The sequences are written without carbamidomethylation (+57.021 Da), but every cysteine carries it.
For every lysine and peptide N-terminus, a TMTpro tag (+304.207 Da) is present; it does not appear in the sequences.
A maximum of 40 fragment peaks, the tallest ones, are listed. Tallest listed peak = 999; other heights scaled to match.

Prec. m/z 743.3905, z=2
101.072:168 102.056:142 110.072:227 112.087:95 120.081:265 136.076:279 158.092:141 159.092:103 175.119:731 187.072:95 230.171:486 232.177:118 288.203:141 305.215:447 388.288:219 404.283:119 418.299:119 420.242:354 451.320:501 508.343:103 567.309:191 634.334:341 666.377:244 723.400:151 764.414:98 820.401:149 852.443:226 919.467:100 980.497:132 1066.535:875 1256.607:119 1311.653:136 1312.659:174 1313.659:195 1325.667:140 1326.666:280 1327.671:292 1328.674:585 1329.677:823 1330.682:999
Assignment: DFVGEQMSLR
ID confidence: almost certain
Formula: C58[13C]7H105N15[15N]2O20S | Error: +3.1 ppm | Explained intensity: 49% | Backbone bonds with an ion: 8 of 9 | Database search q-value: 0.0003 | Residues the ladder does not order: M7-S8
Ion assignments:
imm. Q 101.072
imm. E 102.056
imm. R-NH3 112.087
imm. F 120.081
y_1-NH3 158.092
y_1 175.119
y_2 288.203
intact tag 305.215
b_1 420.242
b_2 567.309
y_5 634.334
b_3 666.377
b_4 723.400
y_7 820.401
b_5 852.443
y_8 919.467
b_6 980.497
y_9 1066.535
b_9 1311.653
b_9 isotope 1312.659
b_9 2nd isotope 1313.659

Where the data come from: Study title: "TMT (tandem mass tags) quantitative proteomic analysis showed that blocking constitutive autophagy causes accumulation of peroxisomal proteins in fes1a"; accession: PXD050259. The sample was sourced from Arabidopsis thaliana. Protein digestion was performed with trypsin. Fragment spectra were generated by HCD and measured on Q Exactive HF.